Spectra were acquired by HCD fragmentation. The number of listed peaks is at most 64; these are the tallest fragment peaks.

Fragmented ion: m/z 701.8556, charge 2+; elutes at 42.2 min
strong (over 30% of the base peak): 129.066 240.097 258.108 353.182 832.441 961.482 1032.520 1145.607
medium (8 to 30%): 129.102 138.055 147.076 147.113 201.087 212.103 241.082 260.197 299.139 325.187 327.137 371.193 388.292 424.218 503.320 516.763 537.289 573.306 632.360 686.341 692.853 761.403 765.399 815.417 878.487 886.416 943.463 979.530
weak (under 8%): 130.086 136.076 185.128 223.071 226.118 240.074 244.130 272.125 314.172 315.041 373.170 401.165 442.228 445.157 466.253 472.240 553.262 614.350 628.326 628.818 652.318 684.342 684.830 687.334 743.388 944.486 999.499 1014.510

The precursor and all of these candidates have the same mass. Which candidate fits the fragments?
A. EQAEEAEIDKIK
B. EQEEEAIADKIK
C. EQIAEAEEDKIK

Best fit: C
The matched b and y ions number 7 for A, 7 for B and 15 for C.

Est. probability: 99%
Peak annotations: y1 +K at 147.113; y2 +I at 260.197; y3 +K at 388.292; y4 +D at 503.320; y5 +E at 632.360; y6 +E at 761.403; y7 +A at 832.441; y8 +E at 961.482; y9 +A at 1032.520; y9^2 at 516.763; y10 +I at 1145.607; y10^2 at 573.306; b2 +EQ at 258.108; b3 +I at 371.193; b4 +A at 442.228; y1-H2O at 129.102; y1-NH3 at 130.086; y5-H2O at 614.350; y6-H2O at 743.388; y7-NH3 at 815.417; y8-H2O^2 at 472.240; y9-H2O at 1014.510; y11-H2O^2 at 628.326; y11-NH3^2 at 628.818; b2-H2O at 240.097; b2-NH3 at 241.082; b3-H2O at 353.182; b4-H2O at 424.218; b5-H2O at 553.262; precursor-H2O^2 at 692.853; int. IA at 185.128; int. AE at 201.087; int. DK at 244.130; int. AEA at 272.125; int. IAE at 314.172; int. EDK at 373.170; int. AEAE at 401.165; int. AEED at 445.157